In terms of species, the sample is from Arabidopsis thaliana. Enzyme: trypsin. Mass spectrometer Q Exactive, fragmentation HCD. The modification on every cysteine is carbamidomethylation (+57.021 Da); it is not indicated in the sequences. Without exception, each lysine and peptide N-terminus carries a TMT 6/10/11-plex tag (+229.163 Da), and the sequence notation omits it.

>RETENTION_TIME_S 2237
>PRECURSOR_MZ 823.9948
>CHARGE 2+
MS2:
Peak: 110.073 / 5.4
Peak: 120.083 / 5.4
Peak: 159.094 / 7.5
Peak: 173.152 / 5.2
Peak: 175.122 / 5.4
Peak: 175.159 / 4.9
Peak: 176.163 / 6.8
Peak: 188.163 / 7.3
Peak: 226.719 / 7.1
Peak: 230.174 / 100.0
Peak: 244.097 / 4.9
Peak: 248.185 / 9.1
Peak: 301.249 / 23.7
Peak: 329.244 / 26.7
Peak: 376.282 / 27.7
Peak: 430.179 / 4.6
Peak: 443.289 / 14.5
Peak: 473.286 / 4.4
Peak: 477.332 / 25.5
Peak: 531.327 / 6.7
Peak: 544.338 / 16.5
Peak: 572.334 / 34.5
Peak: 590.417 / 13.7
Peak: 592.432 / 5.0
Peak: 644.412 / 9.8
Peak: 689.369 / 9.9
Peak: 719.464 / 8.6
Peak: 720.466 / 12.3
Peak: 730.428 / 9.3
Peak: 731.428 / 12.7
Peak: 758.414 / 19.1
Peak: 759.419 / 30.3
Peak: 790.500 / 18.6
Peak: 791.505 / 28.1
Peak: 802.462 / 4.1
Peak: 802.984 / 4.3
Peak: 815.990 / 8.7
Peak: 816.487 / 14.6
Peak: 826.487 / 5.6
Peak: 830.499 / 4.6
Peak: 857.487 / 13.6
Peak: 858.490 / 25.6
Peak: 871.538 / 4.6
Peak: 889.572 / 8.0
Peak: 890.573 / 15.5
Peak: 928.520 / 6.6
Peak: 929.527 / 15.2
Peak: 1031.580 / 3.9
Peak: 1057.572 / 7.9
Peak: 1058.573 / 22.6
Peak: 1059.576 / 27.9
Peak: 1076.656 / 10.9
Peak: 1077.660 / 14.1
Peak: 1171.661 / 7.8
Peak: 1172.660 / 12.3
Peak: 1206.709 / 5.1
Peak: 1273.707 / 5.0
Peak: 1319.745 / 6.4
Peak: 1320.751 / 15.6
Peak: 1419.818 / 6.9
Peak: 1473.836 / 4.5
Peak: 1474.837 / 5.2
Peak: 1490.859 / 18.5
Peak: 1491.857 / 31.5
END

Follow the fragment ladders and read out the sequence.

Precursor neutral mass is 1645.975 Da (m/z 823.9948, charge state 2+).

y ladder from the C-terminus, baseline water + proton = 19.018:
y1 376.282: +357.264 = K(+229.16)
y2 477.332: +101.050 = T
y3 590.417: +113.085 = L/I
y4 719.464: +129.047 = E
y5 790.500: +71.036 = A
y6 889.572: +99.072 = V
Remaining mass between the last y ion and MH+: 757.41 = a gap (residues unknown)

b series read N-terminus first; origin at a proton (1.007):
b1 329.244: +328.237 = V with the terminal +229.16
b2 443.289: +114.045 = N
b3 572.334: +129.045 = E
b4 758.414: +186.080 = W
b5 857.487: +99.073 = V
b6 928.520: +71.033 = A
b7 1057.572: +129.052 = E
The last b ion falls 571.40 short of MH+ minus water, which corresponds to a gap (residues unknown)

The matching sequence is VNEWVAEITK, which has a calculated mass of 1645.945 Da. Note that the steps do not separate L from I.

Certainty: 99%
Matched peaks: 376.282 -> y1 | 477.332 -> y2 | 590.417 -> y3 | 719.464 -> y4 | 790.500 -> y5 | 889.572 -> y6 | 329.244 -> b1 | 443.289 -> b2 | 572.334 -> b3 | 758.414 -> b4 | 857.487 -> b5 | 928.520 -> b6 | 1057.572 -> b7 | 301.249 -> a1 | 544.338 -> a3 | 730.428 -> a4 | 430.179 -> internal-NEW | 159.094 -> imm(W) | 230.174 -> intact tag